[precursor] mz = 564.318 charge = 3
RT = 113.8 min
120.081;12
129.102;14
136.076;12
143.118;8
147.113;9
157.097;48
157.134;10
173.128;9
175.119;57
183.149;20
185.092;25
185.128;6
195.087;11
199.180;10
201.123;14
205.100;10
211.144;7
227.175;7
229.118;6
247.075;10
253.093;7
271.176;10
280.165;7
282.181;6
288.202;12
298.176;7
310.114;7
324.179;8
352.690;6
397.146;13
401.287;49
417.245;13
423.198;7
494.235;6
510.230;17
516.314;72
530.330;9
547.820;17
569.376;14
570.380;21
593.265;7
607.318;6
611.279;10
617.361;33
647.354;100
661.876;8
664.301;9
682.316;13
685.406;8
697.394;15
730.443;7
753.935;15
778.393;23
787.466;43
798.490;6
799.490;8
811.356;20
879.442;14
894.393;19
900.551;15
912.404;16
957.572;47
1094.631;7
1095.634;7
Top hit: SPLALDHGLGLSLLER
Probability: 90%
Modified residues: none
Formula: C75H127N21O23
Theoretical neutral mass: 1689.9414 Da
Intensity explained: 47%
Cleavages seen: 12 of 15
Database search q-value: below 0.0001
Species: Dicentrarchus labrax
Measured neutral mass: 1689.932 Da
Fragment assignments: 647.354 internal PLALDH, 175.119 y1, 157.097 a2, 957.572 y9, 787.466 y7, 617.361 y5, 185.092 b2, 547.820 y10++, 753.935 y14++, 697.394 y13++, 900.551 y8, 417.245 y3, 530.330 y4, 661.876 y12++, 1095.634 y10 13C, 280.165 b3-H2O, 298.176 b3, 1094.631 y10, 423.198 internal LDHG, 730.443 y6, 310.114 internal DHG, 282.181 internal PLA

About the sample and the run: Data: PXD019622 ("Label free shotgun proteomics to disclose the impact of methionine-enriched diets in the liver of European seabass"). The sample analysed here came from Dicentrarchus labrax. Sample conditions: material: liver; time: 85 days of feeding. Protease: trypsin. Spectra were acquired on Q Exactive.